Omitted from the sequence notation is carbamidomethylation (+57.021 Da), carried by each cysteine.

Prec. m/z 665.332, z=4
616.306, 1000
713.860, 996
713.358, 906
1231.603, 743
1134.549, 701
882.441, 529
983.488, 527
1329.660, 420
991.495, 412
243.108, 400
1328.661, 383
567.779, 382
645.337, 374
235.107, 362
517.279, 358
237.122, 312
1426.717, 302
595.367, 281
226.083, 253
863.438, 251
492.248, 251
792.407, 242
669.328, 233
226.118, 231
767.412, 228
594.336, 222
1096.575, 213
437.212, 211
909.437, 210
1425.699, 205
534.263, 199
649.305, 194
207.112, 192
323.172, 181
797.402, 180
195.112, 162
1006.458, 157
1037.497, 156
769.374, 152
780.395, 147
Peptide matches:
  NQPPPPQQFAQPPPPQEADRFSGK 99%
Modifications: none; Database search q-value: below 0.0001; Protein: LIM and SH3 domain protein Lasp,LIM zinc-binding domain-containing Nebulette,LIM and SH3 domain protein 1 (MEDL_34503, A0A8S3SQT2); Location: 286-309; Observed mass: 2657.299 Da; Order not fixed by the main ion series: N1-Q2, P6-Q11, R20-K24
Ion assignments:
616.306, 1000 y(11)++
713.860, 996 y(13)++ M+1
713.358, 906 y(13)++
1231.603, 743 y(11)
1134.549, 701 y(10)
882.441, 529 unassigned
983.488, 527 unassigned
1329.660, 420 prec++
991.495, 412 unassigned
243.108, 400 b(2)
1328.661, 383 y(12)
567.779, 382 y(10)++
645.337, 374 int(PPPPQQ)
235.107, 362 int(FS)
517.279, 358 unassigned
237.122, 312 y(6)+++
1426.717, 302 unassigned
595.367, 281 unassigned
226.083, 253 b(2)-NH3
863.438, 251 unassigned
492.248, 251 unassigned
792.407, 242 unassigned
669.328, 233 int(PPQQFA)
226.118, 231 int(QP)
767.412, 228 unassigned
594.336, 222 y(5)
1096.575, 213 unassigned
437.212, 211 b(4)
909.437, 210 y(8)
1425.699, 205 y(13)
534.263, 199 b(5)
649.305, 194 unassigned
207.112, 192 int(FS-CO)
323.172, 181 int(QPP)
797.402, 180 unassigned
195.112, 162 int(PP)
1006.458, 157 unassigned
1037.497, 156 y(9)
769.374, 152 unassigned
780.395, 147 y(7)

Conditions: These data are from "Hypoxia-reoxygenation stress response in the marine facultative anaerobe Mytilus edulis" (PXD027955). In terms of species, the sample is from Mytilus edulis. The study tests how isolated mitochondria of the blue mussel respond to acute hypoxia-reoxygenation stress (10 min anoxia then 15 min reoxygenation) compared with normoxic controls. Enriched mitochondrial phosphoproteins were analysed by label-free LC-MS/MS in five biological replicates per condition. The sample: material: digestive gland mitochondria; extract: phosphoprotein enrichment; treatment: hypoxia-reoxygenation (10 min anoxia, 15 min reoxygenation). Digested with trypsin. Note that the instrument was Q Exactive.